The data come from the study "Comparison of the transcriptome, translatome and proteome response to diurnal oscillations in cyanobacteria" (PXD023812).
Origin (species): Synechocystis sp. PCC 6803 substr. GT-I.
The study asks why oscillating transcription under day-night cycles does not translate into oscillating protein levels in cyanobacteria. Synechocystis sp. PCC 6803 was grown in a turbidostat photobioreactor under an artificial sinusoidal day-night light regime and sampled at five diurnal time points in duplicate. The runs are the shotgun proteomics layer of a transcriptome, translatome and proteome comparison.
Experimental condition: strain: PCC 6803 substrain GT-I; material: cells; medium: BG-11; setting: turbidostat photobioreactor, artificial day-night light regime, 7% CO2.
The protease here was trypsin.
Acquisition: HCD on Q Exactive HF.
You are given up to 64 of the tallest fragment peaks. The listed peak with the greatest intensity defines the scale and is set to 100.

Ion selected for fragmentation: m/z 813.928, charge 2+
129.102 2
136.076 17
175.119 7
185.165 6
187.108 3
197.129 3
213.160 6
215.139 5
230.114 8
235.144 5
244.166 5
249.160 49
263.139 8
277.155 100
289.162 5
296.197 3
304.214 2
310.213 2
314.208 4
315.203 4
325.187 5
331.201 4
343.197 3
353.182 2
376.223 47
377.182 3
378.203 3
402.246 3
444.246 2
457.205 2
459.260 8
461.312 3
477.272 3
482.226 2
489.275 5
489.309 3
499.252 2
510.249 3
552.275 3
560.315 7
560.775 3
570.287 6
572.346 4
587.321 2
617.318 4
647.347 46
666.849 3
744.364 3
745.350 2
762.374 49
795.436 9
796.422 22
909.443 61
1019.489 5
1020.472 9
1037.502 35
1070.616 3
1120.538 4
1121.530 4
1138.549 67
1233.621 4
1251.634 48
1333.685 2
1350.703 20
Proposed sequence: IYVLTQFN(deam)SASLNR (prob. 99%)
Elemental formula: C73H115N19O23
Explained intensity: 88%
Bonds covered: 12 of 13
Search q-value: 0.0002
Protein match: Glucose-1-phosphate adenylyltransferase (glgC, P52415)
Neutral mass: 1625.841 Da
Interpreted peaks:
136.076: imm(Y)
175.119: y1
185.165: int(VL-28)
197.129: int(LT-18)
213.160: int(VL)
215.139: int(LT)
230.114: int(TQ)
235.144: int(YV-28)
249.160: a2
263.139: int(YV)
277.155: b2
289.162: y2
296.197: int(VLT-18)
314.208: int(VLT)
325.187: int(LTQ-18)
343.197: int(LTQ)
376.223: b3
377.182: int(TQF)
402.246: y3
461.312: a4
477.272: int(YVLT)
489.275: y4
489.309: b4
510.249: y9-18^2
560.315: y5
560.775: y10-18^2
572.346: b5-18
617.318: y11-18^2
647.347: y6
666.849: y12-18^2
744.364: y7-18
745.350: y7-17
762.374: y7
909.443: y8
1019.489: y9-18
1020.472: y9-17
1037.502: y9
1120.538: y10-18
1138.549: y10
1233.621: y11-18
1251.634: y11
1333.685: y12-17
1350.703: y12